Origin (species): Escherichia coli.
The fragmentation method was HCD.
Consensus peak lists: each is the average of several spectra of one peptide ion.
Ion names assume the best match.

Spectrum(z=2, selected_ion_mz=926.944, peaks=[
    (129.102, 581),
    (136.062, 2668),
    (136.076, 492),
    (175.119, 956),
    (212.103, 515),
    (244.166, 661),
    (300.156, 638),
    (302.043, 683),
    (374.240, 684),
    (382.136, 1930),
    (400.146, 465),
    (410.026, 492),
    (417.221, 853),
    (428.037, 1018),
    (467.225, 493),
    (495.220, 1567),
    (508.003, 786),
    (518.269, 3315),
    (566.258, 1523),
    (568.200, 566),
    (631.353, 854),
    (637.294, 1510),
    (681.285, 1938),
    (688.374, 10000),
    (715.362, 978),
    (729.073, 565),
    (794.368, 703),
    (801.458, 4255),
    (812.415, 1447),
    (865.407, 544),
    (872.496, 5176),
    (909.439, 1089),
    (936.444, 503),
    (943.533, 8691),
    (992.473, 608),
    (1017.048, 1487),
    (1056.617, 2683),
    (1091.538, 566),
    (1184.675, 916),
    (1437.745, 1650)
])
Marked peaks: 175.119 = y1 +R | 417.221 = y3 +NQ | 518.269 = y4 +T | 631.353 = y5 +I | 688.374 = y6 +G | 801.458 = y7 +I | 872.496 = y8 +A | 943.533 = y9 +A | 1056.617 = y10 +I | 1184.675 = y11 +Q | 300.156 = b3 +ADI
Possible peptides:
  ADIS[+79.9663]SDQIAAIGITNQR, probability 0.60
  ADISS[+79.9663]DQIAAIGITNQR, probability 0.35
Too few site-determining ions to place the modification firmly.
From protein: Glycerol kinase (glpK, P0A6F3); Taxon: Escherichia coli